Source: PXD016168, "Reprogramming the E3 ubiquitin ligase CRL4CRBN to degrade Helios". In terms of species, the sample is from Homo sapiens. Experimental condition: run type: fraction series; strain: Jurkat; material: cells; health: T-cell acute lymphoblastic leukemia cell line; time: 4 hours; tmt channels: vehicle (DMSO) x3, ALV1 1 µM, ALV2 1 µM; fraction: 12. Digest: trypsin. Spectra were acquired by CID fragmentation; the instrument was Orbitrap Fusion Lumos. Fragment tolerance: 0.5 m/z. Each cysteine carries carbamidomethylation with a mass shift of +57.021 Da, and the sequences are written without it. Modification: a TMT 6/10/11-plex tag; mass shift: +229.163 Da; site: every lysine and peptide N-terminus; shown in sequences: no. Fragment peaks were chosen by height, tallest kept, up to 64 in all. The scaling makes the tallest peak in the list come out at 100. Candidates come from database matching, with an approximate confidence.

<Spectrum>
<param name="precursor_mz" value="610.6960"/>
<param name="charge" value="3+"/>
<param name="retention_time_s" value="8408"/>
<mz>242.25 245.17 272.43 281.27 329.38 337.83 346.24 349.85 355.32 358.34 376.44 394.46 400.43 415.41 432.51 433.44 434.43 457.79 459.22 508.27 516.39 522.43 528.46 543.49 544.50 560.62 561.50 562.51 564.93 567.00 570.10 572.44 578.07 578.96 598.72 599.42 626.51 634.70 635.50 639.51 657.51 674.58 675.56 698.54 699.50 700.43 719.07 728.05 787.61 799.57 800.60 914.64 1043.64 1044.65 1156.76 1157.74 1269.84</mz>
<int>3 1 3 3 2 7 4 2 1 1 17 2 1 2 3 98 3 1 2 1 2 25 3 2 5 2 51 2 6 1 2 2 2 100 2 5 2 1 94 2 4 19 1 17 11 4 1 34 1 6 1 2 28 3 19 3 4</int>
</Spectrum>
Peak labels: 281.27: y3(2+); 337.83: y4(2+); 376.44: y1; 433.44: y2; 434.43: y2 isotope; 522.43: b8(2+); 528.46: b3; 544.50: y3-17; 561.50: y3; 562.51: y3 isotope; 578.96: b9(2+); 599.42: b4; 635.50: b10(2+); 657.51: y4-17; 674.58: y4; 675.56: y4 isotope; 698.54: b5; 728.05: b12(2+); 799.57: b6; 800.60: b6 isotope; 914.64: b7; 1043.64: b8; 1044.65: b8 isotope; 1156.76: b9; 1157.74: b9 isotope; 1269.84: b10
Rank 1: QGLAVTDEILQGK, near certain
Modifications: only the fixed ones | Chemical formula: C75[13C]8H142N18[15N]2O25 | Backbone bonds with an ion: 10 of 12 | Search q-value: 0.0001 | Protein match: Poly(A) polymerase gamma (PAPOLG, Q9BWT3) | Position in protein: 342-354 | Organism: Homo sapiens | Observed mass: 1829.066 Da | Order not fixed by the main ion series: Q1-L3